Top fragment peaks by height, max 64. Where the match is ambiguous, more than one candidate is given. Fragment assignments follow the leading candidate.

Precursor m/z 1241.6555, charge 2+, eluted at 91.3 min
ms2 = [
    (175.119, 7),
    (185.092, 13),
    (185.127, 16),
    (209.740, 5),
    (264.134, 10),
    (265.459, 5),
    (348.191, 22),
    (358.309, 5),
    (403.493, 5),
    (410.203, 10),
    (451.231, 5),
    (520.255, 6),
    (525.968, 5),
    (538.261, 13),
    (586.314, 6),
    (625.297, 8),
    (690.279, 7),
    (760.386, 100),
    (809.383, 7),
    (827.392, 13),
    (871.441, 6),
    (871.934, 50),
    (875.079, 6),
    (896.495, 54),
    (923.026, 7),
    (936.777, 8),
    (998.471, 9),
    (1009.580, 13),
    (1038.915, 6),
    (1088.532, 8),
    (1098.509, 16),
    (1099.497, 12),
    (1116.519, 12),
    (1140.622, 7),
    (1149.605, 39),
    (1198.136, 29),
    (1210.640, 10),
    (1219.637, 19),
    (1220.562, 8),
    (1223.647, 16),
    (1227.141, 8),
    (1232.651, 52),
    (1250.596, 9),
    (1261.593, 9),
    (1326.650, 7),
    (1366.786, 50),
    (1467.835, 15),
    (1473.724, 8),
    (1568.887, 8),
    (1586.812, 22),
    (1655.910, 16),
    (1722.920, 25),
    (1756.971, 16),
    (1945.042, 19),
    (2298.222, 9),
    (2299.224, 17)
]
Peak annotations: 760.386 y6, 896.495 y7, 1232.651 precursor-H2O²⁺, 1366.786 y11, 1149.605 b21²⁺, 1198.136 y21²⁺, 1722.920 b16, 348.191 y2, 1586.812 b15, 1945.042 y17, 2299.224 y20 13C, 185.127 y1, 1098.509 b11-H2O, 1655.910 y14, 1756.971 y15, 1467.835 y12, 1009.580 y8, 538.261 b5, 827.392 b8, 185.092 b2, 1099.497 b11-NH3, 1116.519 b11, 410.203 b4, 264.134 b3-H2O, 2298.222 y20, 1568.887 y13, 625.297 b6, 1473.724 b14, 809.383 b8-H2O, 1326.650 b13, 520.255 b5-H2O, 451.231 int. PPQQ
Leading candidate: SPPQQSTTSTTPLFIK(+8)PSVEYR(+10)
Match confidence: 99%
Matched intensity: 74%
Bond coverage: 16 of 21
Protein match: Peptide-N(4)-(N-acetyl-beta-glucosaminyl)asparagine amidase (Pngl, Q7KRR5)
Protein's organism: Drosophila melanogaster
Neutral mass: 2481.296 Da
Order not fixed by the main ion series: P3-Q4, P12-L13, P17-E20

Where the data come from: Sample species: Drosophila melanogaster. Recorded for this sample: strain: S2R+; material: cells; silac mix: Hakai knockdown (heavy) vs lacZ control knockdown (light), forward. The digestion used trypsin. Spectra were acquired by HCD fragmentation; the instrument was Q Exactive Plus.